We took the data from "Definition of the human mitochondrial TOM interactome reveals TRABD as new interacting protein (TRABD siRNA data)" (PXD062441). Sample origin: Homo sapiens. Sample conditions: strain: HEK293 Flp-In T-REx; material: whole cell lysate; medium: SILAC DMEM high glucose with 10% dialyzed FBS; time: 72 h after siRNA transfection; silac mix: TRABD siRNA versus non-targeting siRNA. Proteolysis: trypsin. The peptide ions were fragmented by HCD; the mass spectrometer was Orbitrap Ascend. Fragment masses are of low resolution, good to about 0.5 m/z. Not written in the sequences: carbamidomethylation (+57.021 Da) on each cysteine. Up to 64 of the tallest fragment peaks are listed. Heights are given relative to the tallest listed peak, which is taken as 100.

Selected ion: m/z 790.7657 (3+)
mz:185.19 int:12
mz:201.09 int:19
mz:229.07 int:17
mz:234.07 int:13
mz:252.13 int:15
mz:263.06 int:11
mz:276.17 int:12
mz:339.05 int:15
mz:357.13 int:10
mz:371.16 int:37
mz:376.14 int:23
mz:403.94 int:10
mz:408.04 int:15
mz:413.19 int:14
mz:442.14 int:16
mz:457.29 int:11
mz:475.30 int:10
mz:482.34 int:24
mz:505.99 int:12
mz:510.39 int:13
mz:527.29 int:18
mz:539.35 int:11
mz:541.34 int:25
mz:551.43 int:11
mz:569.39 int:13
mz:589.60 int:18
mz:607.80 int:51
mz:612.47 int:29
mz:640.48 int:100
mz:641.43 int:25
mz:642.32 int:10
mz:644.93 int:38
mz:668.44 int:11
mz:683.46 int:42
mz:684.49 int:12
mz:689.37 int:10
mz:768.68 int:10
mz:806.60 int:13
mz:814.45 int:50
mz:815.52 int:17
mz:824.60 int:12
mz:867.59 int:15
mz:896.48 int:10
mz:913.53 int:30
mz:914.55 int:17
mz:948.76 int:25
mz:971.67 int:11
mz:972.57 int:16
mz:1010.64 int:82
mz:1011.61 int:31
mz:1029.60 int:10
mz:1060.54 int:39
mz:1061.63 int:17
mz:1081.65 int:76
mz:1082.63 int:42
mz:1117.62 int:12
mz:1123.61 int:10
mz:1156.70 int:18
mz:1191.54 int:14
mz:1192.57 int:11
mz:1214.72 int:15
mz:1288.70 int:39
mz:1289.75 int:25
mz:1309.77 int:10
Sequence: not identified
Measured neutral mass: 2369.275 Da